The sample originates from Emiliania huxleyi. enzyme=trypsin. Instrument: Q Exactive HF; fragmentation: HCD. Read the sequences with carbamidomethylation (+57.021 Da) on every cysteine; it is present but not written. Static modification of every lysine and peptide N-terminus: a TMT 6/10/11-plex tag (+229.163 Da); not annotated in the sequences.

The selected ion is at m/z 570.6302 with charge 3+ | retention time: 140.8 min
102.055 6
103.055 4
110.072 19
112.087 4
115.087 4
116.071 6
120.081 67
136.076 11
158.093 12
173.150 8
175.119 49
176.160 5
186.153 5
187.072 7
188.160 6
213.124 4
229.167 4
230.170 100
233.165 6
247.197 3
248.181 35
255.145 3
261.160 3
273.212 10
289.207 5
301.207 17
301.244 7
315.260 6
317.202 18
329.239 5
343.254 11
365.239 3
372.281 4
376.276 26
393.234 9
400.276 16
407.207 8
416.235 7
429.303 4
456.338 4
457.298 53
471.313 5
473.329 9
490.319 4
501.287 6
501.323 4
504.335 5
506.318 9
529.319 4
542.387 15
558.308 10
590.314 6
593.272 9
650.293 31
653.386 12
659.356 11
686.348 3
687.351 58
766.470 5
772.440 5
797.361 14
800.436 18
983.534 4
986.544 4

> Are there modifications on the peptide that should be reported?
None to report.

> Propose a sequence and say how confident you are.
SPSGEIIFGGETMR (very strong)

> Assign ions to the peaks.
- 175.119: y1
- 407.207: y3
- 593.272: y5
- 650.293: y6
- 797.361: y7
- 317.202: b1
- 501.287: b3
- 558.308: b4
- 687.351: b5
- 800.436: b6
- 158.093: y1-NH3
- 289.207: a1
- 659.356: a5
- 772.440: a6
- 102.055: Imm-E
- 112.087: Imm-R-NH3
- 120.081: Imm-F
- 230.170: whole tag

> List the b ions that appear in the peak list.
b1, b3, b4, b5 and b6.

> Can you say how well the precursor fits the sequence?
Calculation gives m/z 570.6292, hence an error of +1.8 ppm.

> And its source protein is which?
Photosystem II CP43 reaction center protein (psbC, Q4G396), residues 342 to 355.

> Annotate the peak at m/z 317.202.
That peak, m/z 317.202, is b1: the first residue (S), charge 1+.